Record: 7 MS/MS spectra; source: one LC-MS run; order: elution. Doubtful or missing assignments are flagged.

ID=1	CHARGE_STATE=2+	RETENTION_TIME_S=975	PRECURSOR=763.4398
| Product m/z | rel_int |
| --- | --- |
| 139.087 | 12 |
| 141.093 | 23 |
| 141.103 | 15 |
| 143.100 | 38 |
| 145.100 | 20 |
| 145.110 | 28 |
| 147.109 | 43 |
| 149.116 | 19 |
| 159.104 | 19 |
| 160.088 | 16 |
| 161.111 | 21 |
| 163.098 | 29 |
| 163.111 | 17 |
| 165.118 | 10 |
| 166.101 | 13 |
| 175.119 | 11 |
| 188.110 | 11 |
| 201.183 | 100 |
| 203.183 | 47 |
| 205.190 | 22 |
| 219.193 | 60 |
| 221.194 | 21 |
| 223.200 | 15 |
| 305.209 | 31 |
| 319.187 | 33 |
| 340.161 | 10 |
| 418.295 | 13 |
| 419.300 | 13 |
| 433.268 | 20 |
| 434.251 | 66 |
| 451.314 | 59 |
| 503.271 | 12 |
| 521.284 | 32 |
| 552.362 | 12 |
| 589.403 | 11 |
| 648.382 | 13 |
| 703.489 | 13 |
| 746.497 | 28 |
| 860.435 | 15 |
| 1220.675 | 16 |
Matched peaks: 451.31 is y1, 552.36 is y2, 434.25 is b1, 521.28 is b2, 860.44 is b5, 503.27 is b2-H2O, 305.21 is tag ion
Match: [iTRAQ8plex]-ESPQNLTK[iTRAQ8plex] as its M+1 isotope (secure)
PTMs: an iTRAQ 8-plex tag on the N-terminus and an iTRAQ 8-plex tag on K8
Calculated mass: 1523.8769 Da
Bonds covered: 5 of 7
Organism: Microcystis aeruginosa
Neutral mass: 1524.865 Da (M+1 peak)

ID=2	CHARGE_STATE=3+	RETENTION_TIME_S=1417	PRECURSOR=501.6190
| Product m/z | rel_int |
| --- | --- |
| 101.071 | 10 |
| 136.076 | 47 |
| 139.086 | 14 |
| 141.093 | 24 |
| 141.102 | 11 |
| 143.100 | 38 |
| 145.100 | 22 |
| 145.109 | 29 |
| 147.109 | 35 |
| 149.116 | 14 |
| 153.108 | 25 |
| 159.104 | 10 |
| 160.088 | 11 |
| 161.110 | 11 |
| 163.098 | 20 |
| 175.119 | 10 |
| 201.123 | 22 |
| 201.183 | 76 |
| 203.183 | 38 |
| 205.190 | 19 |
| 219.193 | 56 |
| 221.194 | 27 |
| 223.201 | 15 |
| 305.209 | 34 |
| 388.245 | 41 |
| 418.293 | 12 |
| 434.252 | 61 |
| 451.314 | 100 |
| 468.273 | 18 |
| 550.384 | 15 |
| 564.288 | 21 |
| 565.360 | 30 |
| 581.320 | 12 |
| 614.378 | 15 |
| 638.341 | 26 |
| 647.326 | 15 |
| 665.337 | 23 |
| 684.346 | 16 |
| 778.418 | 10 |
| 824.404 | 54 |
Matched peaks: 451.31 is y1, 565.36 is y2, 434.25 is b1, 581.32 is b2, 638.34 is b3, 824.40 is b5, 305.21 is tag ion
Match: [iTRAQ8plex]-EFGADINK[iTRAQ8plex] as its M+1 isotope (secure)
PTMs: an iTRAQ 8-plex tag on the N-terminus and an iTRAQ 8-plex tag on K8
Calculated mass: 1500.8398 Da
Bonds covered: 6 of 7
Organism: Microcystis aeruginosa
Neutral mass: 1501.835 Da (M+1 peak)

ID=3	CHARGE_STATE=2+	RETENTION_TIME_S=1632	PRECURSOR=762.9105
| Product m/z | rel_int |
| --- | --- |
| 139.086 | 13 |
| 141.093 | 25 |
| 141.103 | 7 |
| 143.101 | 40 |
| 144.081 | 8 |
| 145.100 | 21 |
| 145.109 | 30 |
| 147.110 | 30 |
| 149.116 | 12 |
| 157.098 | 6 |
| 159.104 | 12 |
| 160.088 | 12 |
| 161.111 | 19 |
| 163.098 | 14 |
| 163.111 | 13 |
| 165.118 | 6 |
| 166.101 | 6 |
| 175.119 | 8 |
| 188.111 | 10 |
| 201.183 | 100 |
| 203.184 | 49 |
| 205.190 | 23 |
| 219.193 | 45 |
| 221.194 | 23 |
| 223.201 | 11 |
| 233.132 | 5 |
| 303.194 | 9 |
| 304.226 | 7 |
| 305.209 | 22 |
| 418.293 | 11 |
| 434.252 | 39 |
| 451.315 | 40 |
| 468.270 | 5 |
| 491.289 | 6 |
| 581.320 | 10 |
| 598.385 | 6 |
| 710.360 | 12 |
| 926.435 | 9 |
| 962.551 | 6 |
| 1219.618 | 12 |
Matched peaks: 451.32 is y1, 598.39 is y2, 434.25 is b1, 581.32 is b2, 710.36 is b3, 926.44 is b5, 305.21 is tag ion
Match: [iTRAQ8plex]-EFESEFK[iTRAQ8plex] as its M+1 isotope (secure)
PTMs: an iTRAQ 8-plex tag on the N-terminus and an iTRAQ 8-plex tag on K7
Calculated mass: 1522.8129 Da
Bonds covered: 5 of 6
Organism: Microcystis aeruginosa
Neutral mass: 1523.806 Da (M+1 peak)

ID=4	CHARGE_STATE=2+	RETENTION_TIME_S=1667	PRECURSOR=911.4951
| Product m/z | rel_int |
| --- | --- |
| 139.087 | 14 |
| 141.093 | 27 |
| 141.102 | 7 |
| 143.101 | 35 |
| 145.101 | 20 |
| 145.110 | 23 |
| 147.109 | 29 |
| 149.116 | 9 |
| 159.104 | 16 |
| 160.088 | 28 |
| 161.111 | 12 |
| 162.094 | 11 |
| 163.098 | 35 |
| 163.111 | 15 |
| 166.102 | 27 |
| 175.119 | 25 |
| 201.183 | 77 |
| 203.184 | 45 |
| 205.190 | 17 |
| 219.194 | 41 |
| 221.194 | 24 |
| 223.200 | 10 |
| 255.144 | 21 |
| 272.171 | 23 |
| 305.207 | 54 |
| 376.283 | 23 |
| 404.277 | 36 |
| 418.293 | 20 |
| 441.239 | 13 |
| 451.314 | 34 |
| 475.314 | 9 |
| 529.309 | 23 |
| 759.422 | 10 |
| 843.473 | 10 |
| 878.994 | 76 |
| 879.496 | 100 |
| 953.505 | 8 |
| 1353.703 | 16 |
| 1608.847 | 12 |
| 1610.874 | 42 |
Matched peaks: 175.12 is y1, 272.17 is y2, 529.31 is y5, 404.28 is b1, 255.14 is y2-NH3, 441.24 is y4-NH3, 376.28 is a1, 878.99 is precursor-CH4SO++, 879.50 is precursor-CH4SO++ M+1
Match: [iTRAQ8plex]-VSAM[Oxidation]NINIEASVPR as its M+1 isotope (favoured)
Neutral mass: 1820.976 Da (M+1 peak)

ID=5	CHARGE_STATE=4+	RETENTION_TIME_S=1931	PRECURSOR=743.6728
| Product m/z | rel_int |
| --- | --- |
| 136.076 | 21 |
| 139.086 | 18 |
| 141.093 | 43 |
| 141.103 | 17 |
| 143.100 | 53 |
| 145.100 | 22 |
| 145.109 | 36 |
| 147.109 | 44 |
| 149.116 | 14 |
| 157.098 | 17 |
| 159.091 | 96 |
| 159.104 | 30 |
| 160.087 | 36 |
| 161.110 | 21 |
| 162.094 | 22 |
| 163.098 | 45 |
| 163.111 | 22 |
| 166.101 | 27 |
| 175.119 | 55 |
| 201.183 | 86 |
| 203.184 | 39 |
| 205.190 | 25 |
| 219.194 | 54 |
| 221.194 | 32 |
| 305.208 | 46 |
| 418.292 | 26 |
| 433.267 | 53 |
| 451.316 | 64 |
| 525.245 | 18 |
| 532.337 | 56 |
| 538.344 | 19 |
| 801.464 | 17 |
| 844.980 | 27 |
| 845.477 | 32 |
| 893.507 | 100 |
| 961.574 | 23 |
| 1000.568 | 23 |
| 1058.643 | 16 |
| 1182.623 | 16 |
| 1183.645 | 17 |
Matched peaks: 175.12 is y1, 538.34 is y10++, 801.46 is y15++, 844.98 is y16++, 893.51 is y17++, 433.27 is b1, 532.34 is b2, 1000.57 is b7, 1058.64 is y10-NH3, 159.09 is imm(W), 845.48 is y16++ M+1
Match: [iTRAQ8plex]-QVPLGSNWPSGQVNQPPRPAVVAIR (probable)
PTMs: an iTRAQ 8-plex tag on the N-terminus
Calculated mass: 2970.6459 Da
Error: +5.5 ppm
Bonds covered: 8 of 24
Organism: Microcystis aeruginosa
Neutral mass: 2970.662 Da

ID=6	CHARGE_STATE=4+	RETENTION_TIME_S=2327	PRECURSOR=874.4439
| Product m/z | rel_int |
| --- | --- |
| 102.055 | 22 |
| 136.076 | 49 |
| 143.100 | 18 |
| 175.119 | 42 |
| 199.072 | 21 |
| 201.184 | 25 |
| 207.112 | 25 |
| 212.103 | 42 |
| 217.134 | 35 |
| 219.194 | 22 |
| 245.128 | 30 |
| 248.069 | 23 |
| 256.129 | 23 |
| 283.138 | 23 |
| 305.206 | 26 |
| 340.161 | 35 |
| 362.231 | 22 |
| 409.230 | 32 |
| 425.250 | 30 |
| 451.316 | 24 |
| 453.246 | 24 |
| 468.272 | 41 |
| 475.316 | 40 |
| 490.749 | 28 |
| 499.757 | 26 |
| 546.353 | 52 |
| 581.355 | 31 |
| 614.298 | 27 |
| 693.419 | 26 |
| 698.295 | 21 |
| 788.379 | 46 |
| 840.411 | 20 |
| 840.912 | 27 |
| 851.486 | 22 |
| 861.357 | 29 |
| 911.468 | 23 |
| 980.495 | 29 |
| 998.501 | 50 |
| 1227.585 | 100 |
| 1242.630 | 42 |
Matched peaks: 175.12 is y1, 788.38 is y7, 1227.59 is y11, 614.30 is y11++, 840.41 is y16++, 468.27 is b1, 581.36 is b2, 911.47 is b5, 998.50 is b6, 1242.63 is b8, 980.50 is b6-H2O, 283.14 is int PNA, 340.16 is int PNAG, 453.25 is int PNAGL, 102.06 is imm(E), 136.08 is imm(Y), 840.91 is y16++ M+1
Match: [iTRAQ8plex]-YLSENSPFIVSC[Carbamidomethyl]IPNAGLPENVGGQAHYR as its M+1 isotope (probable)
PTMs: an iTRAQ 8-plex tag on the N-terminus and carbamidomethylation on C12
Calculated mass: 3492.7403 Da
Bonds covered: 9 of 28
Organism: Microcystis aeruginosa
Neutral mass: 3493.746 Da (M+1 peak)

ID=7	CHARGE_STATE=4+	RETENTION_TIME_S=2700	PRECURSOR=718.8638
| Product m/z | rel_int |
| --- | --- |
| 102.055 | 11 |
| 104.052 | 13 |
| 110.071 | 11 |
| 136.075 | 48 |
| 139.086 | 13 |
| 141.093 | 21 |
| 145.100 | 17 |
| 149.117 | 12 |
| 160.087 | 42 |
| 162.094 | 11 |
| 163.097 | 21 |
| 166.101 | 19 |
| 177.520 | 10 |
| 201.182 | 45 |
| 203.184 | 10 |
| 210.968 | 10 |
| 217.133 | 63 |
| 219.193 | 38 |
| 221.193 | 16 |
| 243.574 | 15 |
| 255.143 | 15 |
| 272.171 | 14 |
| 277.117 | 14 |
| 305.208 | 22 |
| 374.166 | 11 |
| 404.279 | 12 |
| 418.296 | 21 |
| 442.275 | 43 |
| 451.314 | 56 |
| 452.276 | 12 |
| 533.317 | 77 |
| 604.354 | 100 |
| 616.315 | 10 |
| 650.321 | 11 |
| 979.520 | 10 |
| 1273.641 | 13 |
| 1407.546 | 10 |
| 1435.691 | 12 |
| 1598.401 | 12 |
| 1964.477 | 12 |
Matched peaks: 272.17 is y2, 442.28 is y4, 979.52 is y9, 1273.64 is y11, 418.30 is b1, 533.32 is b2, 604.35 is b3, 255.14 is y2-NH3, 374.17 is int PFE, 102.06 is imm(E), 104.05 is imm(M), 110.07 is imm(H), 136.08 is imm(Y)
Match: [iTRAQ8plex]-LDAIPFESEYQYMATLHDGIPR as its M+2 isotope (probable)
PTMs: an iTRAQ 8-plex tag on the N-terminus
Calculated mass: 2869.4263 Da
Bonds covered: 7 of 21
Organism: Microcystis aeruginosa
Neutral mass: 2871.426 Da (M+2 peak)

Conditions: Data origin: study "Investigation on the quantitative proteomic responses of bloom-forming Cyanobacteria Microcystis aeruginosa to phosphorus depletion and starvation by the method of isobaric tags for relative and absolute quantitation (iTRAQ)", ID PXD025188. Sample organism: Microcystis aeruginosa. The study asks how phosphorus limitation changes the proteome of the bloom-forming cyanobacterium Microcystis aeruginosa FACHB-905 and its microcystin production. Cultures were grown for 7 days at 5.4, 0.054 or 0 mg/L phosphorus, and biological replicates were combined in one 8-plex iTRAQ experiment. The runs are the 15 SCX fractions of that single labelled mixture. Sample details: strain: FACHB-905; material: cells; medium: BG-11 with varied phosphorus; time: 7 days; mixed conditions: phosphorus 5.4 mg/L (2 replicates), 0.054 mg/L (3 replicates), 0 mg/L (3 replicates); fraction: SCX fraction 8. Proteolytic enzyme: trypsin. MS instrument: Q Exactive HF | fragmentation: HCD.